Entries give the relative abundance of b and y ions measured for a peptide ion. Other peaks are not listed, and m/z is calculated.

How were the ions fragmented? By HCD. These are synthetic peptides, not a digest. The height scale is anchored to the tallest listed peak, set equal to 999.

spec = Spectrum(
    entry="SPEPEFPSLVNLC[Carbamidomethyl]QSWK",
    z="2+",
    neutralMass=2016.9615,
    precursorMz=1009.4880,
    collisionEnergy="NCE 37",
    msms=[(147.113, 222, "y1"), (185.092, 999, "b2"), (314.135, 643, "b3"), (333.192, 270, "y2"), (411.187, 143, "b4"), (420.224, 325, "y3"), (540.230, 226, "b5"), (548.283, 219, "y4"), (687.298, 84, "b6"), (708.313, 619, "y5"), (821.397, 340, "y6"), (935.440, 701, "y7"), (1034.509, 398, "y8"), (1147.593, 207, "y9"), (1234.625, 257, "y10"), (1331.678, 999, "y11"), (1478.746, 157, "y12")]
)

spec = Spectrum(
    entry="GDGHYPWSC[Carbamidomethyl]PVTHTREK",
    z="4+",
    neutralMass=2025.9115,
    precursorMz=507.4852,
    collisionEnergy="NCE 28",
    msms=[(147.113, 23, "y1"), (173.056, 31, "b2"), (276.155, 5, "y2"), (314.130, 25, "b6^2"), (323.182, 53, "y8^3"), (335.685, 18, "y5^2"), (367.136, 40, "b4"), (376.526, 33, "y9^3"), (386.209, 64, "y6^2"), (405.536, 25, "y10^3"), (407.169, 173, "b7^2"), (432.257, 14, "y3"), (435.743, 43, "y7^2"), (450.685, 63, "b8^2"), (484.270, 999, "y8^2"), (499.914, 19, "y12^3"), (530.199, 154, "b5"), (530.701, 19, "b9^2"), (533.304, 52, "y4"), (564.285, 297, "y9^2"), (607.801, 685, "y10^2"), (618.962, 58, "y15^3"), (627.609, 80, "b16^3"), (670.363, 74, "y5"), (700.841, 83, "y11^2"), (749.367, 80, "y12^2"), (771.411, 148, "y6"), (813.331, 58, "b7"), (830.899, 31, "y13^2"), (870.479, 29, "y7"), (900.363, 48, "b8"), (967.532, 127, "y8"), (1060.394, 5, "b9")]
)

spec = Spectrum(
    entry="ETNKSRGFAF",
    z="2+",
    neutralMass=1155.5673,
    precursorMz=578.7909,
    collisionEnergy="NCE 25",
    msms=[(166.086, 368, "y1"), (231.098, 172, "b2"), (237.123, 338, "y2"), (345.140, 59, "b3"), (358.688, 18, "b6^2"), (384.192, 16, "y3"), (387.199, 10, "b7^2"), (406.724, 85, "y7^2"), (441.213, 36, "y4"), (460.733, 255, "b8^2"), (463.746, 746, "y8^2"), (496.251, 999, "b9^2"), (514.270, 809, "y9^2"), (560.267, 36, "b5"), (597.314, 131, "y5"), (684.346, 680, "y6"), (716.369, 52, "b6"), (773.390, 20, "b7"), (812.441, 189, "y7"), (920.458, 89, "b8"), (926.484, 246, "y8"), (991.496, 87, "b9"), (1027.532, 15, "y9")]
)

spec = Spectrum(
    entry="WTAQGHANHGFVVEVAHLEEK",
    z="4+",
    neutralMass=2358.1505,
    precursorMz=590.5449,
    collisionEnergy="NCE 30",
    msms=[(147.113, 533, "y1"), (276.155, 609, "y2"), (288.134, 569, "b2"), (328.174, 437, "y5^2"), (341.159, 228, "b6^2"), (359.171, 66, "b3"), (363.693, 272, "y6^2"), (405.198, 93, "y3"), (413.227, 280, "y7^2"), (477.748, 84, "y8^2"), (518.282, 495, "y4"), (527.282, 258, "y9^2"), (530.739, 85, "b10^2"), (560.290, 256, "y15^3"), (576.817, 114, "y10^2"), (604.273, 263, "b11^2"), (605.976, 286, "y16^3"), (624.983, 353, "y17^3"), (653.807, 253, "b12^2"), (655.341, 780, "y5"), (678.862, 276, "y12^2"), (691.348, 926, "y19^3"), (695.341, 383, "b19^3"), (703.342, 239, "b13^2"), (725.031, 551, "y20^3"), (726.378, 999, "y6"), (767.863, 315, "b14^2"), (825.446, 588, "y7"), (839.931, 121, "y15^2"), (936.971, 377, "y17^2"), (954.489, 888, "y8"), (1053.557, 798, "y9"), (1152.626, 284, "y10")]
)

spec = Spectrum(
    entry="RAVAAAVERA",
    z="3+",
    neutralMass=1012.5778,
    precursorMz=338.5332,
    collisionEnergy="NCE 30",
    msms=[(228.146, 129, "b2"), (237.637, 49, "y4^2"), (246.156, 219, "y2"), (327.214, 415, "b3"), (375.199, 793, "y3"), (398.251, 998, "b4"), (469.288, 743, "b5"), (474.267, 999, "y4"), (540.325, 294, "b6"), (545.304, 636, "y5"), (616.341, 143, "y6"), (687.378, 17, "y7")]
)

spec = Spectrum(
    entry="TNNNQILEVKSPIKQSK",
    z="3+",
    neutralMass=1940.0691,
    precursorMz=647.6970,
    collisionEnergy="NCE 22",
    msms=[(147.113, 33, "y1"), (216.098, 424, "b2"), (234.145, 22, "y2"), (330.141, 35, "b3"), (350.721, 20, "y6^2"), (394.237, 47, "y7^2"), (444.184, 46, "b4"), (458.285, 51, "y8^2"), (507.819, 96, "y9^2"), (572.242, 38, "b5"), (572.340, 101, "y10^2"), (628.882, 167, "y11^2"), (685.326, 21, "b6"), (685.424, 156, "y12^2"), (700.435, 68, "y6"), (749.454, 122, "y13^2"), (787.467, 79, "y7"), (806.475, 267, "y14^2"), (854.473, 37, "b15^2"), (863.497, 999, "y15^2"), (915.562, 20, "y8"), (920.518, 90, "y16^2"), (1026.521, 26, "b9")]
)

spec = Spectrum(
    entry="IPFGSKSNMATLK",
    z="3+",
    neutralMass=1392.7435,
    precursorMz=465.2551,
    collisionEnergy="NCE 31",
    msms=[(147.113, 241, "y1"), (211.144, 63, "b2"), (260.197, 100, "y2"), (361.245, 95, "y3"), (432.282, 101, "y4"), (446.750, 60, "y8^2"), (490.266, 57, "y9^2"), (518.776, 527, "y10^2"), (563.322, 70, "y5"), (567.784, 10, "b11^2"), (592.311, 999, "y11^2"), (640.837, 503, "y12^2"), (677.365, 75, "y6"), (764.397, 227, "y7"), (892.492, 50, "y8"), (979.524, 47, "y9"), (1036.546, 146, "y10"), (1134.561, 21, "b11"), (1183.614, 39, "y11")]
)

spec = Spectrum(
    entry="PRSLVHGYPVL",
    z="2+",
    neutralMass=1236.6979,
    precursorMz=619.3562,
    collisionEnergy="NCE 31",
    msms=[(231.170, 86, "y2"), (328.223, 559, "y3"), (345.706, 93, "b6^2"), (374.217, 639, "b7^2"), (455.748, 947, "b8^2"), (504.275, 311, "b9^2"), (553.346, 120, "b5"), (553.809, 155, "b10^2"), (690.405, 178, "b6"), (747.426, 245, "b7"), (910.489, 999, "b8")]
)

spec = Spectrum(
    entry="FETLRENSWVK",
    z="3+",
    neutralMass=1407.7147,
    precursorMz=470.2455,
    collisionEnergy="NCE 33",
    msms=[(147.113, 526, "y1"), (246.181, 221, "y2"), (277.118, 210, "b2"), (378.166, 10, "b3"), (432.261, 33, "y3"), (459.743, 32, "y7^2"), (491.250, 32, "b4"), (516.285, 93, "y8^2"), (519.293, 35, "y4"), (566.809, 999, "y9^2"), (631.330, 640, "y10^2"), (633.336, 27, "y5"), (647.351, 7, "b5"), (762.378, 25, "y6"), (776.394, 6, "b6"), (890.437, 9, "b7"), (918.479, 11, "y7"), (977.469, 21, "b8"), (1031.563, 8, "y8"), (1163.548, 7, "b9")]
)

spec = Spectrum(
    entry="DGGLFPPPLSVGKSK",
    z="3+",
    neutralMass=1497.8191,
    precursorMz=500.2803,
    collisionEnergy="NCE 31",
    msms=[(147.113, 72, "y1"), (173.056, 123, "b2"), (230.077, 448, "b3"), (234.145, 42, "y2"), (343.161, 159, "b4"), (362.240, 9, "y3"), (408.253, 109, "y8^2"), (419.261, 42, "y4"), (456.779, 586, "y9^2"), (490.230, 48, "b5"), (505.306, 999, "y10^2"), (518.330, 31, "y5"), (578.840, 119, "y11^2"), (605.362, 99, "y6"), (663.893, 8, "y13^2"), (684.335, 14, "b7"), (718.446, 40, "y7"), (815.499, 249, "y8"), (912.551, 386, "y9"), (1009.604, 46, "y10")]
)

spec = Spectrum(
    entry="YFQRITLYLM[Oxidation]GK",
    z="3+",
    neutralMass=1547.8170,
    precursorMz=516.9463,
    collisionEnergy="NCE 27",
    msms=[(147.113, 15, "y1"), (204.134, 45, "y2"), (232.631, 7, "y4^2"), (298.153, 50, "b4^2"), (311.139, 89, "b2"), (314.162, 58, "y5^2"), (351.170, 69, "y3"), (354.695, 23, "b5^2"), (370.704, 18, "y6^2"), (405.219, 86, "b6^2"), (421.228, 5, "y7^2"), (439.198, 4, "b3"), (461.761, 17, "b7^2"), (464.254, 156, "y4"), (543.293, 6, "b8^2"), (555.821, 79, "y9^2"), (595.299, 57, "b4"), (619.850, 999, "y10^2"), (627.317, 286, "y5"), (693.384, 707, "y11^2"), (701.863, 3, "b11^2"), (708.383, 53, "b5"), (740.401, 152, "y6"), (809.430, 95, "b6"), (841.449, 59, "y7"), (922.515, 84, "b7"), (954.533, 11, "y8"), (1085.578, 14, "b8")]
)

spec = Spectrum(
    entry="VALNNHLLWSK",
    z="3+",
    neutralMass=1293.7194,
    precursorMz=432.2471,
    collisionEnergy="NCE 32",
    msms=[(147.113, 818, "y1"), (171.113, 999, "b2"), (234.145, 989, "y2"), (392.229, 166, "y6^2"), (420.224, 570, "y3"), (449.251, 156, "y7^2"), (506.272, 462, "y8^2"), (533.308, 357, "y4"), (562.814, 475, "y9^2"), (598.333, 487, "y10^2"), (646.392, 312, "y5"), (649.342, 21, "b6"), (783.451, 253, "y6"), (897.494, 137, "y7"), (1011.537, 219, "y8")]
)